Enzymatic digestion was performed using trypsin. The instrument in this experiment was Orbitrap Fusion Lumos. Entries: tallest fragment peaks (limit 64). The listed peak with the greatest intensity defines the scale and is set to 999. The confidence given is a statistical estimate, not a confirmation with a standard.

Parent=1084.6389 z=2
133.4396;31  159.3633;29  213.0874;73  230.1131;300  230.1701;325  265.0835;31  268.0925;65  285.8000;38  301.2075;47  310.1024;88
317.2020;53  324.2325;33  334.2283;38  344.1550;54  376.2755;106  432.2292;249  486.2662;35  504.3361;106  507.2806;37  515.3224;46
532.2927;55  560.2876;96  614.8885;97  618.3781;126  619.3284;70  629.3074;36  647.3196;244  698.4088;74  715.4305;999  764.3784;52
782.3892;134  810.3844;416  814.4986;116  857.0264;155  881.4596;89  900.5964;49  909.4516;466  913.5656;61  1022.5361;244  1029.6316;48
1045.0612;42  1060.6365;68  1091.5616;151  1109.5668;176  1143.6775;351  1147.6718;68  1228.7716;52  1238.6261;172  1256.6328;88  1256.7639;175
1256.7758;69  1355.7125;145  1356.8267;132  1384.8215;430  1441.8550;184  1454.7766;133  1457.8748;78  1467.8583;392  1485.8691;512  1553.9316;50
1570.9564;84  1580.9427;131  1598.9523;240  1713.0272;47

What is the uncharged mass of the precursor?
Multiplying (m/z − 1.00728) by 2 gives a neutral mass of 2167.263 Da.

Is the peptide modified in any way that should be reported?
Yes. Reportable: a TMT 6/10/11-plex tag on the N-terminus and a TMT 6/10/11-plex tag on K3.

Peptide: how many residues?
The peptide has 15 residues.

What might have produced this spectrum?
[TMT6plex]-ALK[TMT6plex]EENIQTLLINPN (secure)

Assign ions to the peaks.
y2 +PN	230.1131
y3 +N	344.1550
b1 +[TMT6plex]-A	301.2075
b4 +LK[TMT6plex]E	900.5964
b5 +E	1029.6316
b6 +N	1143.6775
b7 +I	1256.7639
b8 +Q	1384.8215
b9 +T	1485.8691
b10 +L	1598.9523
y2-17	213.0874
b9-18	1467.8583
b10-18	1580.9427
a7	1228.7716
a8	1356.8267
a9	1457.8748
a10	1570.9564
tag ion	230.1701

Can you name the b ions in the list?
b1, b4, b5, b6, b7, b8, b9 and b10.

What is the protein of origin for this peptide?
Multifunctional protein CAD (CAD, A0A8C0MFG4), residues 422 to 436.